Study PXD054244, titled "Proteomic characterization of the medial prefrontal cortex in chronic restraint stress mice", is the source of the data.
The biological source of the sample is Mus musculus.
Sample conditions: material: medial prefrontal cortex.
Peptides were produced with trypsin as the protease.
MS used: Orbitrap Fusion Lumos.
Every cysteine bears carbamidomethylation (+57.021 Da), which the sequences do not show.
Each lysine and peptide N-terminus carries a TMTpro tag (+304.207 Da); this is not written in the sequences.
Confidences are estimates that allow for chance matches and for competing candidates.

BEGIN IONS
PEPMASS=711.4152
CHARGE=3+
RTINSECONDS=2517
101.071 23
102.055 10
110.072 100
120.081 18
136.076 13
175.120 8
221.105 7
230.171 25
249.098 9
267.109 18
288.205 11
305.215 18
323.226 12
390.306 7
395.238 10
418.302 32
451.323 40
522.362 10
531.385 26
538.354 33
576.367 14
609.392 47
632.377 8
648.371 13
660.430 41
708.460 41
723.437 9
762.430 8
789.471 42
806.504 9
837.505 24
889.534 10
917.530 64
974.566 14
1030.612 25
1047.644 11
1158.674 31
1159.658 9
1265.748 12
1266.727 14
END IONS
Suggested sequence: LLEEQLQHEVASK 99%
Formula: C82[13C]14H160N20[15N]4O29; Precursor error: +4.9 ppm; Bond coverage: 12 of 12; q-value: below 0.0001; Protein: Kinectin (Ktn1, Q61595); Protein's organism: Mus musculus; Neutral mass: 2131.224 Da
Ion assignments: 101.071 imm. Q, 102.055 imm. E, 110.072 imm. H, 249.098 int(HE-H2O), 267.109 int(HE), 305.215 intact tag, 390.306 a1, 418.302 b1, 451.323 y1, 531.385 b2, 538.354 y2, 609.392 y3, 648.371 b8++, 660.430 b3, 708.460 y4, 762.430 b10++, 789.471 b4, 837.505 y5, 889.534 a5, 917.530 b5, 974.566 y6, 1030.612 b6, 1158.674 b7